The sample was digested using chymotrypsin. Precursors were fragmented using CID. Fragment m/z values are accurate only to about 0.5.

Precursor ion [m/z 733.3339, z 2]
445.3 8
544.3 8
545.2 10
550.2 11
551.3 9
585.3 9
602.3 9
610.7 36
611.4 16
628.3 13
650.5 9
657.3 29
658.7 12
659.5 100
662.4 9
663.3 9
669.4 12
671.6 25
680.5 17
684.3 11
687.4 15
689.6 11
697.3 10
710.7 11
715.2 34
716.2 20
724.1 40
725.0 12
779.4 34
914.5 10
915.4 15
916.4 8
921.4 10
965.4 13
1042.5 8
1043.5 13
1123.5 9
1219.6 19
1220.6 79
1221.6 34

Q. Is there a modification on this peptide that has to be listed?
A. None to report.

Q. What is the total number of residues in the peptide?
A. 13 residues in total.

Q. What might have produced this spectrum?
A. SPSASAWPEEKNY
Reliability: almost certain, 99%
Competing matches: nothing close

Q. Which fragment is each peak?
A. b(7)-H2O = 669.4 | b(7) = 687.4 | precursor-H2O(2+) = 724.1 | y(6) = 779.4 | y(7) = 965.4 | b(10) = 1042.5 | y(9) = 1123.5

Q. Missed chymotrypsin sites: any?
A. Missed sites: 0.

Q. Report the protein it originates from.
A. Glutaminyl-peptide cyclotransferase (QPCT, Q16769), residues 30 to 42.